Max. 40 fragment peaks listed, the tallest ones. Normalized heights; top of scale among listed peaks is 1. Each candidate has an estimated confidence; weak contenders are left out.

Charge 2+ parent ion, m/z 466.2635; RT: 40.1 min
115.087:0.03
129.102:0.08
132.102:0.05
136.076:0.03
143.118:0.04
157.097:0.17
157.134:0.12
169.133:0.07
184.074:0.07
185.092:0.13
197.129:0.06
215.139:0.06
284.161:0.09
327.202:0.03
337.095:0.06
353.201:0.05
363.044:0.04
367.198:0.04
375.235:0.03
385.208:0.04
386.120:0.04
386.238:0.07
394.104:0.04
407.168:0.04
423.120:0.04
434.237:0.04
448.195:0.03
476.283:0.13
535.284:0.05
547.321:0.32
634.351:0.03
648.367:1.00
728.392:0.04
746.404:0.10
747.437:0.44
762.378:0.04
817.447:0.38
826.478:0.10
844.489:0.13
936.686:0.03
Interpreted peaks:
132.102 y(1)
375.235 y(3)
476.283 y(4)
547.321 y(5)
648.367 y(6)
747.437 y(7)
844.489 y(8)
185.092 b(2)
284.161 b(3)
385.208 b(4)
826.478 y(8)-H2O
367.198 b(4)-H2O
157.097 a(2)
169.133 int PV-CO
197.129 int PV
Top candidate: SPVTATSRL, probability 99%
Formula: C39H70N12O14
Calculated monoisotopic mass: 930.5134 Da
Explained intensity: 64%
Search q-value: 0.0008
Species: Homo sapiens
Measured neutral mass: 930.512 Da
Stretches of unproven order: S7-R8

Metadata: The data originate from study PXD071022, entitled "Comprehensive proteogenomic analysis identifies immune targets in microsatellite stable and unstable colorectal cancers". The sample was sourced from Homo sapiens. Sample conditions: material: primary tumor tissue (colon); clinical group: mucinous adenocarcinoma; extract: HLA class I peptides (W6/32 immunoprecipitation). There was no protease digestion in this experiment. Measured on Orbitrap Ascend.